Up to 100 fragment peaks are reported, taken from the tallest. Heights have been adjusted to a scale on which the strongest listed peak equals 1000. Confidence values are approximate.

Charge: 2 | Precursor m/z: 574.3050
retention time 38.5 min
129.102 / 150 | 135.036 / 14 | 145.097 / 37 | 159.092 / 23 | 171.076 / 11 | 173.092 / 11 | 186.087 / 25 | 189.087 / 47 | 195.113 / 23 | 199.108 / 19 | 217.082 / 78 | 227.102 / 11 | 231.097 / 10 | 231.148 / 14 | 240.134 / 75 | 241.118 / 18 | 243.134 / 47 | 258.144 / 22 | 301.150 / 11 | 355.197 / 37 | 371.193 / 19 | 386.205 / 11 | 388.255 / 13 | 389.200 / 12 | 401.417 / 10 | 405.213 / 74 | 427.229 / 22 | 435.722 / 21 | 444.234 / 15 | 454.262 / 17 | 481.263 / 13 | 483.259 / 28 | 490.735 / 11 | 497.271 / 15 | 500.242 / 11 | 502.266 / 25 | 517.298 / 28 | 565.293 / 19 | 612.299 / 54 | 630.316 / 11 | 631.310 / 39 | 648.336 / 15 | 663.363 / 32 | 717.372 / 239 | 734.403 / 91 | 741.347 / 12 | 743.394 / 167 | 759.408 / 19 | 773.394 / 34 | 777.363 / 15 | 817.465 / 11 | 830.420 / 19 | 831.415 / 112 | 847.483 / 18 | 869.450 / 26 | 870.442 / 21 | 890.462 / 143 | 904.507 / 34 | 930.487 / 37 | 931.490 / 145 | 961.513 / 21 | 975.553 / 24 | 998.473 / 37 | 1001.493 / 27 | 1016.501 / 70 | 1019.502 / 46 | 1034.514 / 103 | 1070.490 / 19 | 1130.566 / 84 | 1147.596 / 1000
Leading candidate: KEFPEKQEL 99%
Mods: none | Molecular formula: C52H82N12O17 | Calculated mass: 1146.5921 Da | Error: +2.9 ppm | Intensity explained: 55% | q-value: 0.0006
Assignments: {"b2-H2O": 240.134, "b2-NH3": 241.118, "y2-H2O": 243.134, "b2": 258.144, "PEK internal": 355.197, "y3-H2O": 371.193, "EKQ internal": 386.205, "y3": 389.200, "b3": 405.213, "b7-NH3++": 435.722, "b7++": 444.234, "PEKQ internal": 483.259, "b8-NH3++": 500.242, "b4": 502.266, "y4": 517.298, "precursor-H2O++": 565.293, "PEKQE internal": 612.299, "b5": 631.310, "y6": 743.394, "b6": 759.408, "b7-H2O": 869.450, "b7-NH3": 870.442, "y7": 890.462, "y8-H2O": 1001.493, "b8": 1016.501, "y8": 1019.502, "precursor": 1147.596}

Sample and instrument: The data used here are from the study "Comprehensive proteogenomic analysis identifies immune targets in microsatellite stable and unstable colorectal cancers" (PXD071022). The origin of the sample is Homo sapiens. The sample: material: primary tumor tissue (colon); clinical group: colorectal adenocarcinoma; extract: HLA class I peptides (W6/32 immunoprecipitation). No protease step here; the peptides were measured undigested. The mass spectrometer used for acquisition was Orbitrap Ascend.